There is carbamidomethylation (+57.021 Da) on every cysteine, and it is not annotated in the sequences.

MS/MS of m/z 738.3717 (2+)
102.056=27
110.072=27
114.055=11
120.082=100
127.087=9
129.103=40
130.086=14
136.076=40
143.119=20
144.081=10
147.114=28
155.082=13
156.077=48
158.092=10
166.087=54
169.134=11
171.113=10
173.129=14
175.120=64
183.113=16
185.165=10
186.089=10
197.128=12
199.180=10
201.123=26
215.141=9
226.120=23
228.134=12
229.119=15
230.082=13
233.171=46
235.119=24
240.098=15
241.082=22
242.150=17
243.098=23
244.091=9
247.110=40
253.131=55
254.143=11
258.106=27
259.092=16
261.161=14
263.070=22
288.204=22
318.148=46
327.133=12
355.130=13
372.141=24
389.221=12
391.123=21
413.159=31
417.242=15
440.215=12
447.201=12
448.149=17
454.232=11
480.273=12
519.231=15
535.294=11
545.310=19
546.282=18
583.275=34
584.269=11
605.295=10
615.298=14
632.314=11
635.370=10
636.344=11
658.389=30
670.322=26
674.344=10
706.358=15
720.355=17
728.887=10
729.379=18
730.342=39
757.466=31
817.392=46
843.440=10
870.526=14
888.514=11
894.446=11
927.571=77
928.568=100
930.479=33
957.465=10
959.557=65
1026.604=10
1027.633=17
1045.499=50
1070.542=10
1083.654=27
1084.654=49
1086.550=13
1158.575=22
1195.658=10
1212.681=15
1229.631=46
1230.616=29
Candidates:
1. VM[+15.9949]ALDIFSSYTGR - 0.99
Modified residues: oxidation on M2 | Theoretical neutral mass: 1474.7126 Da | Precursor mass error: +11.0 ppm | Intensity explained: 24% | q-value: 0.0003 | From protein: Multiple PDZ domain protein (MPDZ, O75970) | Residues: 1108-1120 | Organism: Homo sapiens | Measured neutral mass: 1474.729 Da
Peak identities: 175.12: y1, 583.28: y5, 670.32: y6, 817.39: y7, 930.48: y8, 1045.50: y9, 1158.58: y10, 1229.63: y11, 247.11: b2, 318.15: b3, 158.09: y1-NH3, 183.11: b2-CH4SO, 120.08: imm. F, 136.08: imm. Y
Apparently also in the isolation window: M[+15.9949]DQGVGLVLQELR, 2+, precursor 737.40. Ions: 263.07: b2, 288.20: y2, 448.15: b4, 545.31: y4, 658.39: y5, 927.57: y8, 1083.65: y10

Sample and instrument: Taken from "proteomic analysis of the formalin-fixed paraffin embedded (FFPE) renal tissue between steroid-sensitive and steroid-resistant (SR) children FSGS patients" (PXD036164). Sample: Homo sapiens. The sample: material: kidney biopsy, formalin-fixed paraffin-embedded; clinical group: focal segmental glomerulosclerosis (children). Proteins were cut into peptides with trypsin. Acquired on Q Exactive HF with HCD.